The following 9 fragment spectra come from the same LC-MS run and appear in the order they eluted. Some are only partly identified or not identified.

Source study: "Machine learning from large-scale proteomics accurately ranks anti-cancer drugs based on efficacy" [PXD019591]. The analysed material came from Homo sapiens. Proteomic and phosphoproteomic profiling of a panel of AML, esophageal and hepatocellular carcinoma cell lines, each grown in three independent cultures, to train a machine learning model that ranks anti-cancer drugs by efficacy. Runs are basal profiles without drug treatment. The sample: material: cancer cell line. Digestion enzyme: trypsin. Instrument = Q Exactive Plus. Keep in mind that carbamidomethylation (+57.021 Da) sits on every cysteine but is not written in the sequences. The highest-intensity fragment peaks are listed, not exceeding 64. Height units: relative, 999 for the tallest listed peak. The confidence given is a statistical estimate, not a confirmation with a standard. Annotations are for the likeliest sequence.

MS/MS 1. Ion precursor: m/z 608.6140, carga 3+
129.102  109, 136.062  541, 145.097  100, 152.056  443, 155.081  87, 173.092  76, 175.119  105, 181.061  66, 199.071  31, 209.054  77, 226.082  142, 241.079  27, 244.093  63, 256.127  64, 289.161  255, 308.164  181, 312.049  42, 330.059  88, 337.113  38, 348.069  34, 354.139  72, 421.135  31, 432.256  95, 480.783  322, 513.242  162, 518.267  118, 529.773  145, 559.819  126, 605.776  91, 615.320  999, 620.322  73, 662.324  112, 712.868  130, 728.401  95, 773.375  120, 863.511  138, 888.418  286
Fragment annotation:
175.119: y1 +R
289.161: y2 +N
518.267: y5 +GAT
615.320: y6 +P
308.164: y6^2+
728.401: y7 +I
173.092: b2 +AT
620.322: y12-H3PO4^2+
712.868: y14-H3PO4^2+
155.081: b2-H2O
145.097: a2
Likeliest peptide: ATEGQGS[Phospho]EQKIPGATNR, 0.99
Calculated monoisotopic mass: 1822.8211 Da
Species: Bos taurus

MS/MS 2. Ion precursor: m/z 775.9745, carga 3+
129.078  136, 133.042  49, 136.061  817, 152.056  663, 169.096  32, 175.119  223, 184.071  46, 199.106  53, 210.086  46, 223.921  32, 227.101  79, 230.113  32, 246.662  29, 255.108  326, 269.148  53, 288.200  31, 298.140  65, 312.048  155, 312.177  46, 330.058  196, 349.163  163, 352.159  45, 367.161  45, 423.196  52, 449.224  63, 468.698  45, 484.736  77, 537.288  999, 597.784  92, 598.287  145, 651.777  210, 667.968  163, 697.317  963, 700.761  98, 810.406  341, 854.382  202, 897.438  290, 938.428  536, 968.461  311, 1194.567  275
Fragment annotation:
175.119: y1 +R
312.177: y2 +H
537.288: y4 +PQ
269.148: y4^2+
697.317: y5 +C
349.163: y5^2+
810.406: y6 +L
897.438: y7 +S
449.224: y7^2+
968.461: y8 +A
484.736: y8^2+
1194.567: y10 +PE
597.784: y10^2+
854.382: y15-H3PO4^2+
938.428: y17-H3PO4^2+
255.108: b4-H3PO4
352.159: b5-H3PO4
423.196: b6-H3PO4
169.096: PA internal
199.106: PE-CO internal
227.101: PE internal
298.140: PEA internal
133.042: immonium C(cam)
Likeliest peptide: AGGS[Phospho]PASYHGS[Phospho]PEASLCPQHR, 0.85 or AGGS[Phospho]PAS[Phospho]YHGSPEASLCPQHR, 0.15
The peaks do not settle the modification site.
Calculated monoisotopic mass: 2324.9035 Da
Species: Homo sapiens

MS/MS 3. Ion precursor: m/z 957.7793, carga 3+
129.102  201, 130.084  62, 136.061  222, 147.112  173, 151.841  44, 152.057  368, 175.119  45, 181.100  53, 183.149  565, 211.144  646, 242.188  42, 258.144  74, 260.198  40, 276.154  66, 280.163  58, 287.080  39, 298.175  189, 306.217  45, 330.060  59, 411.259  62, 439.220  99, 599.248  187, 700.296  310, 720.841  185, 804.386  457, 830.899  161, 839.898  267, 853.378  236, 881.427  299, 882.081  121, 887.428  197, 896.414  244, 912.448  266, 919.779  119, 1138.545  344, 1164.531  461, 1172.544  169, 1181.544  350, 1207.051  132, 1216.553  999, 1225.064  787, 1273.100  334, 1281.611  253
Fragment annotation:
147.112: y1 +K
276.154: y2 +E
439.220: y3 +Y
599.248: y4 +C
700.296: y5 +T
912.448: y7 +VI
720.841: y11^2+
896.414: y14^2+ +HVD
211.144: b2 +LP
411.259: b4 +IS
129.102: y1-H2O
130.084: y1-NH3
258.144: y2-H2O
306.217: b3-H2O
183.149: a2
280.163: PIS-H2O internal
298.175: PIS internal
Likeliest peptide: LPISSS[Phospho]TSNLHVDREQDVITCYEK, 0.35 or LPISSSTS[Phospho]NLHVDREQDVITCYEK, 0.30 or LPISSST[Phospho]SNLHVDREQDVITCYEK, 0.20 or LPISS[Phospho]STSNLHVDREQDVITCYEK, 0.10
The peaks do not settle the modification site.
Species: Homo sapiens

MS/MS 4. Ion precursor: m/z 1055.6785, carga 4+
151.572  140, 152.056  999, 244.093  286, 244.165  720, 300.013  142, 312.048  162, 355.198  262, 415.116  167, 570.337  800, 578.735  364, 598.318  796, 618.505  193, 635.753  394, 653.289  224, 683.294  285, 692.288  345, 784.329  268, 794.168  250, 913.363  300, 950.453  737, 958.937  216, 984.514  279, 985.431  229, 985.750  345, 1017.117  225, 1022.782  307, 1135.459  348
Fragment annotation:
244.165: y2 +PK
598.318: y5 +PQE
985.431: y16^2+
653.289: b6
784.329: b7 +M
913.363: b8 +E
578.735: b10^2+ +NE
635.753: b11^2+ +N
355.198: y3-H2O
683.294: b12-H2O^2+
244.093: EN internal
Likeliest peptide: EGHSLEMENENLVENGADS[Phospho]DEDDNSFLKQQS[Phospho]PQEPK, 0.60 or EGHSLEMENENLVENGADSDEDDNS[Phospho]FLKQQS[Phospho]PQEPK, 0.25 or EGHSLEMENENLVENGADS[Phospho]DEDDNS[Phospho]FLKQQSPQEPK, 0.05
The peaks do not settle the modification site.
Species: Homo sapiens

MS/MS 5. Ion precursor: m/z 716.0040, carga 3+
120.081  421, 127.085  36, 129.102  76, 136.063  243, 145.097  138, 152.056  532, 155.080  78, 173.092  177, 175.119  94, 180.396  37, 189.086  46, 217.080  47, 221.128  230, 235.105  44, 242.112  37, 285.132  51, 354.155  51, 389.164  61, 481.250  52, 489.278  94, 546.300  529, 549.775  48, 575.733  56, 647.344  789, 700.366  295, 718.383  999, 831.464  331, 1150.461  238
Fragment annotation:
175.119: y1 +R
489.278: y4 +SNL
546.300: y5 +G
647.344: y6 +T
718.383: y7 +A
831.464: y8 +L
173.092: b2 +AT
389.164: b4 +SE
700.366: y7-H2O
155.080: b2-H2O
242.112: b3-H2O
1150.461: b10-H2O
575.733: b10-H2O^2+
145.097: a2
189.086: TS internal
217.080: SE internal
235.105: SF internal
285.132: FH internal
120.081: immonium F
Likeliest peptide: ATSEIFHS[Phospho]QSFLATGSNLR, 0.60 or ATSEIFHSQS[Phospho]FLATGSNLR, 0.25
The peaks do not settle the modification site.
Species: Homo sapiens

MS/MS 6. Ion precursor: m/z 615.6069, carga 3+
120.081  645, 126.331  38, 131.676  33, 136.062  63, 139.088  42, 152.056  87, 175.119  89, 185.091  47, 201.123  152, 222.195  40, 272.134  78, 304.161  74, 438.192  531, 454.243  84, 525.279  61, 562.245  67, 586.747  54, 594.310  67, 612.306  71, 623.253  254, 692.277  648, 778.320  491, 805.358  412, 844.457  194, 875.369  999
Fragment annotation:
175.119: y1 +R
304.161: y2 +E
562.245: y4 +EE
778.320: y6 +SE
875.369: y7 +P
438.192: y7^2+
272.134: b2 +RD
623.253: b5 +S[Phospho]LA
454.243: b4-H3PO4
525.279: b5-H3PO4
612.306: b6-H3PO4
692.277: b6-H2O
805.358: b7-H2O
185.091: PS internal
201.123: SL internal
120.081: immonium F
Likeliest peptide: RDS[Phospho]LASLFPSEEEER, 0.99
Calculated monoisotopic mass: 1843.7989 Da
Species: Homo sapiens

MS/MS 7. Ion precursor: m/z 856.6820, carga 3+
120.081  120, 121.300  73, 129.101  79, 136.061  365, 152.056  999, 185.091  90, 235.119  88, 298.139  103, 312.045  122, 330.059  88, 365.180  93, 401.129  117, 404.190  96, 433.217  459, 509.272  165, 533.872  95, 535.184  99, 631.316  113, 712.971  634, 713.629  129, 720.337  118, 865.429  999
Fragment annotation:
404.190: y3 +THF
631.316: y5 +VQ
865.429: y7 +PH
433.217: y7^2+
720.337: y12^2+
298.139: b3-H2O
120.081: immonium F
Likeliest peptide: LSDPPTS[Phospho]PSS[Phospho]PSQMMPHVQTHF, 0.20 or LSDPPTS[Phospho]PS[Phospho]SPSQMMPHVQTHF, 0.05 or LS[Phospho]DPPTSPSS[Phospho]PSQMMPHVQTHF, 0.05
The peaks do not settle the modification site.

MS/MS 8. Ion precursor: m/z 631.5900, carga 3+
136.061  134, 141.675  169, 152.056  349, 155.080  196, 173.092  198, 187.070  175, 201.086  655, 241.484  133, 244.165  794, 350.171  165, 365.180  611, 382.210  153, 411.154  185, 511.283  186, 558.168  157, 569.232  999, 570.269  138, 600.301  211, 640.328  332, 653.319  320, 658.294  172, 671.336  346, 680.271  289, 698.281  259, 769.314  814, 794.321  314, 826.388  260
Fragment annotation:
244.165: y2 +PK
569.232: y5 +ASS[Phospho]
698.281: y6 +E
769.314: y7 +A
600.301: y6-H3PO4
680.271: y6-H2O
671.336: y7-H3PO4
511.283: b6-H3PO4
640.328: b7-H3PO4
826.388: b9-H3PO4
173.092: EA-CO internal
187.070: EG internal
201.086: EA internal
Likeliest peptide: ASLGS[Phospho]LEGEAEAEASS[Phospho]PK, 0.40 or AS[Phospho]LGSLEGEAEAEASS[Phospho]PK, 0.40
The peaks do not settle the modification site.

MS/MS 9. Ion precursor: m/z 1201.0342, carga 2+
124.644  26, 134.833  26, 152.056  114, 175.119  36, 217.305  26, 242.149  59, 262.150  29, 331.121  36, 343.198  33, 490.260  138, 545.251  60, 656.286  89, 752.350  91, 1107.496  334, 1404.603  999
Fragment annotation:
175.119: y1 +R
262.150: y2 +S
490.260: y4 +EV
752.350: y6 +FD
1107.496: y9 +PEE
242.149: b2 +LQ
343.198: b3 +T
1404.603: y12-H3PO4
656.286: b6-NH3
331.121: TDN internal
Likeliest peptide: LQTTDNLLPMS[Phospho]PEEFDEVSR, 0.90
Calculated monoisotopic mass: 2400.0556 Da
Species: Homo sapiens